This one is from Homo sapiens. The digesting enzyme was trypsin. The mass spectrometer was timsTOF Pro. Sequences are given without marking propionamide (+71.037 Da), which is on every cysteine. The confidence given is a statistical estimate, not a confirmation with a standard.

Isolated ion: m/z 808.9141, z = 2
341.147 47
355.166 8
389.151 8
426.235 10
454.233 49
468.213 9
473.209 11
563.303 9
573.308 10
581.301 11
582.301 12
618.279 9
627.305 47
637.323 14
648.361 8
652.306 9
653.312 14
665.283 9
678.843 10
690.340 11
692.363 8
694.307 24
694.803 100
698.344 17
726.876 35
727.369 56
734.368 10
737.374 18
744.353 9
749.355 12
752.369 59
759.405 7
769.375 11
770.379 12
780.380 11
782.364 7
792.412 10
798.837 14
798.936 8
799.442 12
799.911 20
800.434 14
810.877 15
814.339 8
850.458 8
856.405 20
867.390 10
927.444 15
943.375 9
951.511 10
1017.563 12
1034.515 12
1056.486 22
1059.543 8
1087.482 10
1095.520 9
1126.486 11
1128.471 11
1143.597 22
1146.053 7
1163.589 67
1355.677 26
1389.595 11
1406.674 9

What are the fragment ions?
341.147 [int PDQ]; 426.235 [a4]; 454.233 [b4]; 582.301 [y9++]; 637.323 [y10-H2O++]; 737.374 [y5]; 749.355 [b7-H2O]; 752.369 [y12++]; 799.911 [p-H2O++]; 850.458 [y6]; 951.511 [y7]; 1163.589 [y9]; 1406.674 [y11]

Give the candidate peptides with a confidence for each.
{"IPDQPDTLCFQIR": 0.99}

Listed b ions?
b4.